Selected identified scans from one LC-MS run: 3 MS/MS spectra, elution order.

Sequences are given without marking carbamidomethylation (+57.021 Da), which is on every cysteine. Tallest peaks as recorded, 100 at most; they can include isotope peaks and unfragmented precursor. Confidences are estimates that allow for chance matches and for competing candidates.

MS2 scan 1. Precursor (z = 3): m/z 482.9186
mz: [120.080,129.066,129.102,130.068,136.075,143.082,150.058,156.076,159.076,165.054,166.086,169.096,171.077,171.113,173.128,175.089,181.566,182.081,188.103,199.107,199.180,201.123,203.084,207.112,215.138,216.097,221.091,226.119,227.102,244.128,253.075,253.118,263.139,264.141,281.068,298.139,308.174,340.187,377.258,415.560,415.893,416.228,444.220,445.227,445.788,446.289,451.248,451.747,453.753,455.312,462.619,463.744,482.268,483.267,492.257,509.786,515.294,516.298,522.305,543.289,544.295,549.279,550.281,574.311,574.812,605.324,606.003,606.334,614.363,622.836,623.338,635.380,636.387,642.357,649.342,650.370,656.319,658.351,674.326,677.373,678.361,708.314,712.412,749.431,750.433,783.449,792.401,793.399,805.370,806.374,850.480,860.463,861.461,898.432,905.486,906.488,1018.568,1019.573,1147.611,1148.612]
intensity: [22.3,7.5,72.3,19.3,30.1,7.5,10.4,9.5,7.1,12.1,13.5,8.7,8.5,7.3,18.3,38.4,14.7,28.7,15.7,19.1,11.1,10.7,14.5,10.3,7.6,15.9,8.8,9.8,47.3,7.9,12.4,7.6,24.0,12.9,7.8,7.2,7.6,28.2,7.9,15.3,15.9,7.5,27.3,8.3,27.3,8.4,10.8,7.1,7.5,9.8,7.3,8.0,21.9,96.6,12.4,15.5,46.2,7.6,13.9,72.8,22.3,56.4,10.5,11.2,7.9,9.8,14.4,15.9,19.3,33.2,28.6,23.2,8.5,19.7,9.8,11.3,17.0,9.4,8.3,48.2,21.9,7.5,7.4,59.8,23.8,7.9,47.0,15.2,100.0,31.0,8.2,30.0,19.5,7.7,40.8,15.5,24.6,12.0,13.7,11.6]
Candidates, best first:
1) MAPEIIDKGPRGY (high, 99%)
Modifications: none
Precursor mass error: +0.2 ppm
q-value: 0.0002
Residues the ladder does not order: P10-G12
Fragment matches: 136.08 is imm Y, 175.09 is a2+, 182.08 is y1+, 203.08 is b2+, 221.09 is y2-H2O+, 298.14 is APE internal, 340.19 is PEI internal, 415.56 is y11+++, 415.89 is y11+++ isotope, 416.23 is y11+++ 2nd isotope, 492.26 is y4+, 509.79 is y9++, 549.28 is y5+, 550.28 is y5+ isotope, 574.31 is y10++, 574.81 is y10++ isotope, 622.84 is y11++, 623.34 is y11++ isotope, 658.35 is y12++, 677.37 is y6+, 792.40 is y7+, 793.40 is y7+ isotope, 905.49 is y8+, 906.49 is y8+ isotope, 1018.57 is y9+, 1019.57 is y9+ isotope, 1147.61 is y10+, 1148.61 is y10+ isotope

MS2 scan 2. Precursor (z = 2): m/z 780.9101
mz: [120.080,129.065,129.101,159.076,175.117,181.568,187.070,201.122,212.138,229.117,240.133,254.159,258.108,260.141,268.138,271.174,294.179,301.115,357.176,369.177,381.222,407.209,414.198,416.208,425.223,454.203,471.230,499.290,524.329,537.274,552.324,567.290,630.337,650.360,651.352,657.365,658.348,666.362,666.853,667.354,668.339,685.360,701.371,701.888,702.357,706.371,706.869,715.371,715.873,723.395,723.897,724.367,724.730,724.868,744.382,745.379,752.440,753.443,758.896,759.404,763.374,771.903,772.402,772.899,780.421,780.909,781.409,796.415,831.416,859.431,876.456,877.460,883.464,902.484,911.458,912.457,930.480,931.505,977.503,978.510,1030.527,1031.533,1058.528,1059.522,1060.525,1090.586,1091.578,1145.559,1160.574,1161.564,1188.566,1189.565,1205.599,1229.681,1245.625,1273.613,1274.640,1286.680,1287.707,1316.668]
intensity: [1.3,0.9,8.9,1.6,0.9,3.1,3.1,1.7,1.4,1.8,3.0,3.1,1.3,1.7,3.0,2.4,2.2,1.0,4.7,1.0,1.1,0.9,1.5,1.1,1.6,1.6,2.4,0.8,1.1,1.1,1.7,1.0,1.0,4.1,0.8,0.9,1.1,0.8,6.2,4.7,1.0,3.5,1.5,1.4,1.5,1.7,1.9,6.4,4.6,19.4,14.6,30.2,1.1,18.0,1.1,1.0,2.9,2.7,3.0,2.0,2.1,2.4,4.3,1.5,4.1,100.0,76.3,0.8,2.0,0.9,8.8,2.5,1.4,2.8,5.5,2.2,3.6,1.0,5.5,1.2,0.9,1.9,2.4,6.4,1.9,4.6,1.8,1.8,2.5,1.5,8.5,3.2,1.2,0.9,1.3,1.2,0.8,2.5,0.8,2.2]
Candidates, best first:
1) DAAGRLTPEFSQRL (high, 99%)
Modifications: none
Precursor mass error: +0.0 ppm
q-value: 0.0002
Residues the ladder does not order: G4-R5, P8-E9
Fragment matches: 120.08 is imm F, 159.08 is a2+, 187.07 is b2+, 258.11 is b3+, 271.17 is y2-NH3+, 454.20 is b5-NH3+, 471.23 is b5+, 567.29 is b6-NH3+, 650.36 is y5+, 657.37 is a7+, 668.34 is b7-NH3+, 685.36 is b7+, 715.37 is b13++, 715.87 is b13++ isotope, 723.40 is y13++, 723.90 is y13++ isotope, 771.90 is precursor-H2O++, 772.40 is precursor-NH3++, 772.90 is precursor-NH3++ isotope, 780.91 is precursor++, 781.41 is precursor++ isotope, 859.43 is y7-NH3+, 876.46 is y7+, 877.46 is y7+ isotope, 883.46 is a9+, 911.46 is b9+, 912.46 is b9+ isotope, 977.50 is y8+, 978.51 is y8+ isotope, 1030.53 is a10+, 1058.53 is b10+, 1090.59 is y9+, 1145.56 is b11+, 1245.63 is a12+, 1273.61 is b12+, 1286.68 is y11-NH3+

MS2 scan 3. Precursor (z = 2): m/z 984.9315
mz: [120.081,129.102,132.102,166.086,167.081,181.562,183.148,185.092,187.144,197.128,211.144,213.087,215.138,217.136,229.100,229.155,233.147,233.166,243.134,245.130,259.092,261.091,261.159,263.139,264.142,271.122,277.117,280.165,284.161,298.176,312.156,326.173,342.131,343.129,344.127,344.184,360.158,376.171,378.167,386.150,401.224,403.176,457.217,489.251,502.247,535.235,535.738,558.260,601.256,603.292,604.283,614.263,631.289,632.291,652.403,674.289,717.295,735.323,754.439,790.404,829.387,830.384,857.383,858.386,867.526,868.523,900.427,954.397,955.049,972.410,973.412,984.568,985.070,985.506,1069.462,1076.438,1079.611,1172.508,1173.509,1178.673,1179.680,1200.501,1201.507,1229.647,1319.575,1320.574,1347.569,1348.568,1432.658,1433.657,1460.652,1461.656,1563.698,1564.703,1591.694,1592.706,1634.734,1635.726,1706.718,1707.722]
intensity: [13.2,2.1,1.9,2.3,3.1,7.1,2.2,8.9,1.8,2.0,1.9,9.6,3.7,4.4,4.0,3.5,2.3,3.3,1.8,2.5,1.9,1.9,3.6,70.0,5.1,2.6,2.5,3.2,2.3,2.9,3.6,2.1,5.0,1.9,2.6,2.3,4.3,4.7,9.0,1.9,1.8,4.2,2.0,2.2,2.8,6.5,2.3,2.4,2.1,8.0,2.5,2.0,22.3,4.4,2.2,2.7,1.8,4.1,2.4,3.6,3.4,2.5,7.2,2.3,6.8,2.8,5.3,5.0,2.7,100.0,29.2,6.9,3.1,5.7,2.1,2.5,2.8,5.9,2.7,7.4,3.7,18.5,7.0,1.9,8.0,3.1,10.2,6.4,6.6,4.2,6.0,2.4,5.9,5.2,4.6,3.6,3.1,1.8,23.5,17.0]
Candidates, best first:
1) MRDVEPEDPMFLMDPF (high, 99%)
Modifications: none
Precursor mass error: +0.9 ppm
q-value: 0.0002
Residues the ladder does not order: M1-D3, P6-E7
Fragment matches: 120.08 is imm F, 166.09 is y1+, 185.09 is DP-CO internal, 213.09 is DP internal, 229.10 is PM internal, 233.17 is FL-CO internal, 245.13 is y2-H2O+, 261.16 is FL internal, 263.14 is y2+, 264.14 is y2+ isotope, 271.12 is b2-NH3+, 326.17 is VEP internal, 342.13 is PED internal, 344.13 is DPM internal, 360.16 is y3-H2O+, 376.17 is PMF internal, 378.17 is y3+, 386.15 is b3-NH3+, 403.18 is b3+, 489.25 is PMFL internal, 502.25 is b4+, 535.24 is b9++, 535.74 is b9++ isotope, 603.29 is a5+, 604.28 is y5-H2O+, 614.26 is b5-NH3+, 631.29 is b5+, 632.29 is b5+ isotope, 674.29 is b11++, 717.30 is PEDPMF internal, 735.32 is PMFLMD internal, 829.39 is a7+, 830.38 is a7+ isotope, 857.38 is b7+, 858.39 is b7+ isotope, 954.40 is b8-H2O+, 972.41 is b8+, 973.41 is b8+ isotope, 1069.46 is b9+, 1172.51 is a10+, 1173.51 is a10+ isotope, 1200.50 is b10+, 1201.51 is b10+ isotope, 1319.58 is a11+, 1320.57 is a11+ isotope, 1347.57 is b11+, 1348.57 is b11+ isotope, 1432.66 is a12+, 1433.66 is a12+ isotope, 1460.65 is b12+, 1461.66 is b12+ isotope, 1563.70 is a13+, 1564.70 is a13+ isotope, 1591.69 is b13+, 1592.71 is b13+ isotope, 1706.72 is b14+, 1707.72 is b14+ isotope

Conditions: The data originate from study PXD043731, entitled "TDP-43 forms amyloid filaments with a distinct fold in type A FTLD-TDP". The origin of the sample is Homo sapiens. The study determines cryo-EM structures of assembled TDP-43 filaments from prefrontal cortex of individuals with type A FTLD-TDP. Mass spectrometry of the sarkosyl-insoluble, pronase-treated filament fraction was used to identify post-translational modifications of assembled TDP-43. The two runs are STAGE-tip fractions of chymotryptic digests; there is no control group. Peptides were produced with chymotrypsin as the protease. Fragmentation by HCD; spectra measured on Orbitrap Eclipse.